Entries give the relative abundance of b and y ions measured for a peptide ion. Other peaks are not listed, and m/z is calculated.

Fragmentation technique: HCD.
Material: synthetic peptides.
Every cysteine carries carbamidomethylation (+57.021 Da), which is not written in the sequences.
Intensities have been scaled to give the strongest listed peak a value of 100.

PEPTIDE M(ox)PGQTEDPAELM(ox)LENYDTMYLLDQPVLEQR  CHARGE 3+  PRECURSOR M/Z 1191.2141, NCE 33
175.119	30	y1
245.095	10	b2
303.178	50	y2
430.175	13	b4
432.220	27	y3
545.304	27	y4
644.373	7	y5
660.266	8	b6
741.425	100	y6
775.293	41	b7
869.484	77	y7
943.383	19	b9
984.511	79	y8
1072.425	44	b10
1097.595	64	y9
1185.509	23	b11
1210.679	45	y10
1332.545	14	b12
1373.742	35	y11
1504.783	10	y12
1883.921	7	y15

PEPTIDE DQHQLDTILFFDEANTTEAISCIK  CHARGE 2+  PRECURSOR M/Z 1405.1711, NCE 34
147.113	30	y1
260.197	19	y2
381.152	66	b3
420.228	33	y3
507.260	69	y4
509.210	100	b4
622.294	41	b5
691.381	24	y6
737.321	27	b6
838.369	25	b7
1064.537	35	b9

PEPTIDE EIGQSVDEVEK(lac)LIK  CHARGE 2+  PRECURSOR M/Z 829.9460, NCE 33
147.113	19	y1
243.134	22	b2
260.197	11	y2
300.155	3	b3
373.281	16	y3
428.214	4	b4
515.246	3	b5
573.397	28	y4
702.440	32	y5
801.508	25	y6
930.551	24	y7
957.452	2	b9
1045.578	100	y8
1144.646	40	y9
1231.678	83	y10
1359.737	2	y11
1399.695	5	b12
1416.758	38	y12

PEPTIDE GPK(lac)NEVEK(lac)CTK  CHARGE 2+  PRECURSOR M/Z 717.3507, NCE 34
147.113	62	y1
155.081	18	b2
248.160	40	y2
355.198	91	b3
418.713	100	y6^2+
469.241	8	b4
688.840	5	y10^2+
737.350	16	y5
826.394	7	b7
1186.541	5	b9

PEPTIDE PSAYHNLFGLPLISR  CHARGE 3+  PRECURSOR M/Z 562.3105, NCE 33
175.119	10	y1
185.092	6	b2
256.129	3	b3
262.151	4	y2
278.629	8	b5^2+
293.190	28	y5^2+
335.651	58	b6^2+
375.235	18	y3
392.193	15	b7^2+
419.193	2	b4
488.319	21	y4
494.238	5	b9^2+
556.251	13	b5
585.372	100	y5
670.294	12	b6
698.456	5	y6
755.477	37	y7
783.378	10	b7
794.436	5	y14^2+
902.546	34	y8
987.468	16	b9
1015.630	9	y9
1100.552	3	b10
1129.673	11	y10

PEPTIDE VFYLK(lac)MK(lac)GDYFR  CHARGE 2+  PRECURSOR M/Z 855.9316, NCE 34
175.119	20	y1
247.144	77	b2
322.187	11	y2
410.207	32	b3
429.211	1	y6^2+
485.251	41	y3
494.731	1	y7^2+
523.292	3	b4
594.790	5	y8^2+
600.278	7	y4
651.332	1	y9^2+
657.299	48	y5
723.408	2	b5
857.415	50	y6
988.456	100	y7
1188.572	87	y8
1301.656	43	y9
1464.719	36	y10
1611.788	2	y11

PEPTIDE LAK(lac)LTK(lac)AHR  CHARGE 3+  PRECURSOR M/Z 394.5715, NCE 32
156.593	3	y2^2+
175.119	100	y1
185.128	19	b2
192.111	3	y3^2+
292.169	9	y4^2+
312.178	16	y2
342.693	14	y5^2+
383.215	34	y3
385.245	35	b3
399.235	20	y6^2+
498.329	2	b4
499.293	49	y7^2+
534.812	46	y8^2+
583.331	19	y4
684.379	40	y5
797.463	36	y6
997.579	1	y7

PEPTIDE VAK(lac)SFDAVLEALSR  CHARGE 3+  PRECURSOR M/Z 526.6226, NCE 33
171.113	12	b2
175.119	27	y1
262.151	19	y2
360.682	4	b6^2+
371.229	15	b3
375.235	24	y3
446.272	74	y4
458.261	5	b4
575.315	100	y5
688.399	88	y6
720.356	11	b6
787.467	11	y7
791.393	22	b7
890.462	9	b8

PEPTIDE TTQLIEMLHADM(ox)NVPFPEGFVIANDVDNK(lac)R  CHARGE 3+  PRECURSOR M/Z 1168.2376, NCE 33
175.119	46	y1
331.161	13	b3
444.245	27	b4
489.278	38	y3
604.305	15	y4
703.373	31	y5
818.400	14	y6
823.413	46	y14^2+
932.443	67	y7
1003.480	92	y8
1067.555	10	b9
1116.564	100	y9
1138.593	16	b10
1215.633	56	y10
1362.701	16	y11
1419.723	47	y12
1514.698	27	b13
1586.776	10	y27^2+
1613.766	49	b14
1645.818	72	y14
1889.939	35	y16

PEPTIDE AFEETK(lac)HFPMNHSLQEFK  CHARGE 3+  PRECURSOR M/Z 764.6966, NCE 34
147.113	72	y1
219.113	81	b2
294.181	87	y2
348.155	15	b3
423.224	18	y3
444.732	13	y7^2+
551.282	26	y4
615.800	21	y10^2+
664.366	28	y5
689.335	20	y11^2+
751.398	53	y6
757.864	13	y12^2+
857.922	13	y13^2+
888.457	24	y7
915.421	15	b7
1002.500	19	y8
1037.489	34	y16^2+
1062.489	30	b8
1133.541	17	y9
1230.594	100	y10
1377.662	35	y11